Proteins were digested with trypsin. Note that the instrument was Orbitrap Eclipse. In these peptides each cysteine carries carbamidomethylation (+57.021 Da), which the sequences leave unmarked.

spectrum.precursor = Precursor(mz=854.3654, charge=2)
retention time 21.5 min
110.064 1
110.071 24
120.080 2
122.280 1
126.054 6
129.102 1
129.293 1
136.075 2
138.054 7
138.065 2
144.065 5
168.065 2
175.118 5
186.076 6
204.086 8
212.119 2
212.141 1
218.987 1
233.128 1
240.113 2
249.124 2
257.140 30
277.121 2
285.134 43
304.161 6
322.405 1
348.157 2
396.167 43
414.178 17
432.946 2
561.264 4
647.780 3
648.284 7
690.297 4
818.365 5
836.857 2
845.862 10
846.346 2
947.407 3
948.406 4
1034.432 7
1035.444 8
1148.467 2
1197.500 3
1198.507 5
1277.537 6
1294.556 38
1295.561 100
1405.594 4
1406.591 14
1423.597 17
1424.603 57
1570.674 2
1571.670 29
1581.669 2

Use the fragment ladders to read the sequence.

Precursor neutral mass is 1706.716 Da (m/z 854.3654, charge state 2+).

y ions, from the C-terminus, starting at water plus a proton (19.018):
y1 175.118: +156.100 = R
y2 304.161: +129.043 = E
y4 561.264: +257.103 = a gap, perhaps A + W, or C(+57.02) + P, or E + Q
y6 818.365: +257.101 = a gap, perhaps A + W, or C(+57.02) + P, or E + Q
y7 947.407: +129.042 = E
y8 1034.432: +87.025 = S
y9 1197.500: +163.068 = Y
y10 1294.556: +97.056 = P
y11 1423.597: +129.041 = E
y12 1570.674: +147.077 = F
Last y ion to MH+: 137.05 = H

Reading from the N-terminal end, the b series starts at a proton (1.007):
b2 285.134: +284.127 = a gap, perhaps F + H
b3 414.178: +129.044 = E

That gives HFEPYSE(257.101 Da)(257.103 Da)ER; these steps do not settle the rest.

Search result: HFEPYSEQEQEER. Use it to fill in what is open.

QE weighs 257.101, for the gap of 257.101.
QE weighs 257.101, for the gap of 257.103.
Whole peptide: calculated 1706.717 Da, measured 1706.716.

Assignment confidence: 0.99
Peak labels: 110.071 is H immonium, 120.080 is F immonium, 136.075 is Y immonium, 175.118 is y1, 249.124 is internal FE-CO, 257.140 is a2, 277.121 is internal FE, 285.134 is b2, 304.161 is y2, 348.157 is internal PYS, 396.167 is b3-H2O, 414.178 is b3, 561.264 is y4, 647.780 is y10 2+, 818.365 is y6, 845.862 is prec-NH3 2+, 947.407 is y7, 1034.432 is y8, 1035.444 is y8 M+1, 1197.500 is y9, 1277.537 is y10-NH3, 1294.556 is y10, 1405.594 is y11-H2O, 1423.597 is y11, 1570.674 is y12